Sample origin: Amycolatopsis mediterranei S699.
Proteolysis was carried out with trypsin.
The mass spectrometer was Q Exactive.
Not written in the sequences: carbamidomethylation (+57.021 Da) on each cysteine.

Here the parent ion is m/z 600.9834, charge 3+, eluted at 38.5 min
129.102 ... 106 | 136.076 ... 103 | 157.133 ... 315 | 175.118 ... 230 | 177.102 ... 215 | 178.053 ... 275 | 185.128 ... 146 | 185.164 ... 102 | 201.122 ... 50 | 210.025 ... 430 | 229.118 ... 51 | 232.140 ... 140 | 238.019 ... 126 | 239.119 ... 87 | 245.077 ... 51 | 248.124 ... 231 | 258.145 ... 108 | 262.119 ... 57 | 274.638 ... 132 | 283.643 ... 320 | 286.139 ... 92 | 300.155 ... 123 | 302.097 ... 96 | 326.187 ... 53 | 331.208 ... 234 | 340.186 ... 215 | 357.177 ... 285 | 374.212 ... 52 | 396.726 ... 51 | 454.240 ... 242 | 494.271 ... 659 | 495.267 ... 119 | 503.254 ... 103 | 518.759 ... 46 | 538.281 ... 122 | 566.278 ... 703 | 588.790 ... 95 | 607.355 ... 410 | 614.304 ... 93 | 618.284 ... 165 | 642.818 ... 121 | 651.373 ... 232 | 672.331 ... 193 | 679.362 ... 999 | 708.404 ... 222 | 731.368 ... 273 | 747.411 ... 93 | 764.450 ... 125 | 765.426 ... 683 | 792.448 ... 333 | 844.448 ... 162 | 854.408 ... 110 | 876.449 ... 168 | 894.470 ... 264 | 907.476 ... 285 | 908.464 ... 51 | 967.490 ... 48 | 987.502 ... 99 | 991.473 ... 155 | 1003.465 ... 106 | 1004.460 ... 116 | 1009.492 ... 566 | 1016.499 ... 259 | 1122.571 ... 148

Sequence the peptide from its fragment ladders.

From precursor m/z 600.9834 and charge 3+, the neutral mass comes to 1799.928 Da.

The y ladder begins at 19.018 (water plus a proton) and is read from the C-terminus:
y1 175.118: +156.100 = R
y2 232.140: +57.022 = G
y3 331.208: +99.068 = V
y4 494.271: +163.063 = Y
y5 607.355: +113.084 = L/I
y6 708.404: +101.049 = T
y7 765.426: +57.022 = G
y8 894.470: +129.044 = E
y9 1009.492: +115.022 = D
y10 1122.571: +113.079 = L/I
Spacing between the final y ion and MH+: 678.36 = a gap, left open

b series, N-terminal residue first, counted from a proton (1.007):
b 566.278: +565.271 = a gap, left open
b 679.362: +113.084 = L/I
b 792.448: +113.086 = L/I
b 907.476: +115.028 = D

Partial sequence: <gap 565.271>LLDEGTLYVGR. Leu and Ile weigh the same, so both are written L.

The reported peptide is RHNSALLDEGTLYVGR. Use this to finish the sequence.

565.271 = RHNSA (calculated 565.272)
The peptide's calculated mass is 1799.928 Da.

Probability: 99%
Ion assignments:
175.12 y1+
232.14 y2+
331.21 y3+
494.27 y4+
607.36 y5+
708.40 y6+
765.43 y7+
894.47 y8+
1009.49 y9+
1122.57 y10+
248.12 b4++
566.28 b5+
283.64 b5++
679.36 b6+
340.19 b6++
792.45 b7+
396.73 b7++
907.48 b8+
454.24 b8++
518.76 b9++
747.41 y7-H2O+
374.21 y7-H2O++
876.45 y8-H2O+
991.47 y9-H2O+
239.12 b4-H2O++
274.64 b5-H2O++
588.79 b11-H2O++
538.28 a5+
764.45 a7+
157.13 AL-CO internal
185.13 AL internal
201.12 LD-CO internal
229.12 LD internal
245.08 DE internal
302.10 DEG internal
136.08 imm(Y)